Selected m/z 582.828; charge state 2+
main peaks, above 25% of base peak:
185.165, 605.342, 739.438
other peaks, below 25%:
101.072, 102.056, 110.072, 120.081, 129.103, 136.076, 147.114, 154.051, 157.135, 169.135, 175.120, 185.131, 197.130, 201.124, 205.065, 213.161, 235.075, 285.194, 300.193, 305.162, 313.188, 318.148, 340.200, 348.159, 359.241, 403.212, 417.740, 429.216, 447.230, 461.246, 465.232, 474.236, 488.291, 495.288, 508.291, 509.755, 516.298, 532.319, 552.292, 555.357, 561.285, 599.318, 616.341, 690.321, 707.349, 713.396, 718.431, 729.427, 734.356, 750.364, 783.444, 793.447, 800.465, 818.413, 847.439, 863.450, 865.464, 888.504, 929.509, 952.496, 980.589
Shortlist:
#1 LVSM(ox)LPPAHLA (99%)
Chemical formula: C53H89N13O14S
Calculated mass: 1163.6373 Da
Bond coverage: 6 of 10
Precursor neutral mass: 1163.641 Da
Peak identities: immonium H at 110.07 | y2-H2O at 185.13 | a2 at 185.17 | b2 at 213.16 | b3 at 300.19 | y3 at 340.20 | internal SM(ox)L at 348.16 | internal PPAH at 403.21 | b4-H2O at 429.22 | b4 at 447.23 | y5 at 508.29 | internal PPAHL at 516.30 | y6 at 605.34 | y7 at 718.43 | y8 at 865.46 | y9 at 952.50

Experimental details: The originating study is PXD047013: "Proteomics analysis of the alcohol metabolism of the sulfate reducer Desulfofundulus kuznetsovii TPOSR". The sample material stems from Desulfofundulus sp. TPOSR. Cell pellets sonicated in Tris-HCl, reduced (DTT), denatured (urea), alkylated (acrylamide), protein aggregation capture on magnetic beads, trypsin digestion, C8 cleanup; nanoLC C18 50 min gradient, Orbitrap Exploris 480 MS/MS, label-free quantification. The sample: strain: TPOSR (DSM 110707); genome: GCF_011393055.1; material: cells; treatment: lactate (20 mM) as electron donor; time: mid-exponential phase. The sample was digested using trypsin. Measured on Orbitrap Exploris 480 (HCD).